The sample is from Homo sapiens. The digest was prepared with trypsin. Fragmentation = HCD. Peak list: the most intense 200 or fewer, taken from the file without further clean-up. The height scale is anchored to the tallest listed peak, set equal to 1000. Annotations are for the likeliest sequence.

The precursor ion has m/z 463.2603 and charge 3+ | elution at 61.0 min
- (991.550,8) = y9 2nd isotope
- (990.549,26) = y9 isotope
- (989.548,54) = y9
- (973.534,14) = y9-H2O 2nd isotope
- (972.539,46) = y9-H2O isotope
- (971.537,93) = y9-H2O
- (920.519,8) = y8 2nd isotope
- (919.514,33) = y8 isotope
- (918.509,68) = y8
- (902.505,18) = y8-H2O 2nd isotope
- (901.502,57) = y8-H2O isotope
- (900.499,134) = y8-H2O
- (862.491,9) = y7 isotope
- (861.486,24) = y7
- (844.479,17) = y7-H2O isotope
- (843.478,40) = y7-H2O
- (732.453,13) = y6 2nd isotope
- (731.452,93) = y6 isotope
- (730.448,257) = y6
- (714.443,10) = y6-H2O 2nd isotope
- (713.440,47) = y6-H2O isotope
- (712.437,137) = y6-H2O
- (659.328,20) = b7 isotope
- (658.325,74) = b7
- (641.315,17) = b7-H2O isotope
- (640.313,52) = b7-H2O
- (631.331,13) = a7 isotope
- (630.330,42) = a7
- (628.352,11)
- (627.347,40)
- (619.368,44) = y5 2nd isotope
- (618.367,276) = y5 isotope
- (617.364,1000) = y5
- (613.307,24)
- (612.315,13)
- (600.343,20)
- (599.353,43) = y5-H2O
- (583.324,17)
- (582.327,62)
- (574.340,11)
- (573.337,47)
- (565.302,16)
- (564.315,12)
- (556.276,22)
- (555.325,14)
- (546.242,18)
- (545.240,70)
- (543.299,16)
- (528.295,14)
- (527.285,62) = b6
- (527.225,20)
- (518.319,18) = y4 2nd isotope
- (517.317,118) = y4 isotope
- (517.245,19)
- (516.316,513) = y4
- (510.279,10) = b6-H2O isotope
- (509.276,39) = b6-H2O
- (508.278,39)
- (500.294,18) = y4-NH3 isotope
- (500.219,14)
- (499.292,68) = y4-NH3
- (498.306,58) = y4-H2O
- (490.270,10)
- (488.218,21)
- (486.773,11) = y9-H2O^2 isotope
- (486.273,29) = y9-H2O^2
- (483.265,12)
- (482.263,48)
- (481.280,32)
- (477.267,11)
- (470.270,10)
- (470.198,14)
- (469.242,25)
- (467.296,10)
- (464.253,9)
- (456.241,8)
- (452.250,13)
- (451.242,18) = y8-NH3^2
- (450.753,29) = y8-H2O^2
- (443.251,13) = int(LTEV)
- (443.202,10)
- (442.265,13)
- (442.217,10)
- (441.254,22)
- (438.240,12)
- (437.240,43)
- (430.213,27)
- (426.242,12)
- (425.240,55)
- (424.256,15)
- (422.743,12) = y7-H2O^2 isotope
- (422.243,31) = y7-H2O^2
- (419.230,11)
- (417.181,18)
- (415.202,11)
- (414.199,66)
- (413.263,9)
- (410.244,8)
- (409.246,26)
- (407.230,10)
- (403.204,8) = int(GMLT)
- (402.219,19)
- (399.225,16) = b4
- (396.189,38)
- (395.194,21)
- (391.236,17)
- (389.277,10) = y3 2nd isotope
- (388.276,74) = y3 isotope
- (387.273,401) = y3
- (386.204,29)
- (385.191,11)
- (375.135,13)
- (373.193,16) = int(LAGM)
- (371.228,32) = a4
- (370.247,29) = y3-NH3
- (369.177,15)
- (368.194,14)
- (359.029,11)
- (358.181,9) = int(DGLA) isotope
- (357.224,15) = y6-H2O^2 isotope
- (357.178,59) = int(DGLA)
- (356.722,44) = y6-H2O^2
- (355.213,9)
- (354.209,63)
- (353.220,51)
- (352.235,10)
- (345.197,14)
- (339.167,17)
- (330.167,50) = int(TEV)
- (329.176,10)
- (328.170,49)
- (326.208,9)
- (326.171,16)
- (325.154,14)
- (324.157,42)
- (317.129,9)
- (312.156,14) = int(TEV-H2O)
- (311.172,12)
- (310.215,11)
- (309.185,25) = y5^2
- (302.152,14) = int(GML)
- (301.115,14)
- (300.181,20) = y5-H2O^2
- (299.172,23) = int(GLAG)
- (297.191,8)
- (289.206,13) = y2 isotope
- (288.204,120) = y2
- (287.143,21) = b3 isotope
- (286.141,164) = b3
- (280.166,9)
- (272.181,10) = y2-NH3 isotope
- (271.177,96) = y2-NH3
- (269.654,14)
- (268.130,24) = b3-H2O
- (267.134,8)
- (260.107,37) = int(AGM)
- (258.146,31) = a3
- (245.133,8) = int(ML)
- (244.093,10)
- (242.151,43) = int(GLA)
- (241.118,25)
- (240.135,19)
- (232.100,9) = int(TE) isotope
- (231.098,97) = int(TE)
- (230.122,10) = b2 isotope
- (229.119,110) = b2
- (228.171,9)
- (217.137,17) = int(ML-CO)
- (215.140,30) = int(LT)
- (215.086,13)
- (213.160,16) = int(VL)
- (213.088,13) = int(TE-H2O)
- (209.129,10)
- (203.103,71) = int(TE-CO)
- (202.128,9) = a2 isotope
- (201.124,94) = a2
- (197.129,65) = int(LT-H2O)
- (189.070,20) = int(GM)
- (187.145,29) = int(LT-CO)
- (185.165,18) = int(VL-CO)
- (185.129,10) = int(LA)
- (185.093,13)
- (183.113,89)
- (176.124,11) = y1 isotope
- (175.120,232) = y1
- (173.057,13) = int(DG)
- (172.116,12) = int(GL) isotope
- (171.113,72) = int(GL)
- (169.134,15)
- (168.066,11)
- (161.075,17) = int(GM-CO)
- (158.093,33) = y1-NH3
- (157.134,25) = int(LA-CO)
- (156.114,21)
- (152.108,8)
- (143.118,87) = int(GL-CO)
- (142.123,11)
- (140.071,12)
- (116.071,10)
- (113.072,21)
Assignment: LDGLAGMLTEVLR
Estimated confidence: 99%
Modified residues: none; Mass error: +3.6 ppm; Bonds covered: 11 of 12; From protein: Intraflagellar transport protein 70B (IFT70B, Q8N4P2); Location: 379-391; Order taken from the database: L1-D2